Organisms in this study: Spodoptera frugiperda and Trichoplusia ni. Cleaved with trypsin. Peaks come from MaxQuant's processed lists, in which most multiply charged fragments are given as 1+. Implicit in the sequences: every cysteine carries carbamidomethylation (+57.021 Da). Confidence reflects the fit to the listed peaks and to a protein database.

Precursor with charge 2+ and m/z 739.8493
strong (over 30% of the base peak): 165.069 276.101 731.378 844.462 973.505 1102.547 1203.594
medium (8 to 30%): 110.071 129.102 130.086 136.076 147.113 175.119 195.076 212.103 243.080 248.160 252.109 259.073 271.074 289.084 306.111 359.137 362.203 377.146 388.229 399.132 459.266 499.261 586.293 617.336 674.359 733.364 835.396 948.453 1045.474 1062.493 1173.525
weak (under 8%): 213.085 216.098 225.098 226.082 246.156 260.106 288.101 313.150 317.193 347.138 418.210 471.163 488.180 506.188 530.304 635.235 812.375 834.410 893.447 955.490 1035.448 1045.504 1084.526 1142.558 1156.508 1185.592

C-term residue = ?
R (arginine).

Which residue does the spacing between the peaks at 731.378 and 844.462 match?
Subtraction gives 113.084, which matches the residue mass of leucine or isoleucine (L/I) (113.084).

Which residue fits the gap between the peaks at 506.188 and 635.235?
Spacing 129.047 -> glutamate (E), residue mass 129.043.

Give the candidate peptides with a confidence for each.
M(+15.99)QTEELGGSAAAAAR
Certainty: 99%

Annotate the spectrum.
| m/z | ion |
|---|---|
| 175.119 | y1 |
| 212.103 | b2-CH4SO |
| 216.098 | GSA internal |
| 246.156 | y2 |
| 259.073 | b2-NH3 |
| 276.101 | b2 |
| 313.150 | b3-CH4SO |
| 317.193 | y3 |
| 359.137 | b3-H2O |
| 377.146 | b3 |
| 388.229 | y4 |
| 459.266 | y5 |
| 488.180 | b4-H2O |
| 506.188 | b4 |
| 530.304 | y6 |
| 617.336 | y7 |
| 635.235 | b5 |
| 674.359 | y8 |
| 731.378 | y9 |
| 844.462 | y10 |
| 955.490 | y11-H2O |
| 973.505 | y11 |
| 1102.547 | y12 |
| 1185.592 | y13-H2O |
| 1203.594 | y13 |

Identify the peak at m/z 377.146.
Identity of m/z 377.146: b3 - the first 3 residues (MQT), charge 1+.

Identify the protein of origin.
Splicing factor 3B subunit 1 (LOC118267312, A0A9R0E5H7, Spodoptera frugiperda), residues 472 to 486; the same sequence is also encoded elsewhere (other genes: 2).

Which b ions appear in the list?
b2, b3, b4 and b5.

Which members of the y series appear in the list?
y1, y2, y3, y4, y5, y6, y7, y8, y9, y10, y11, y12 and y13.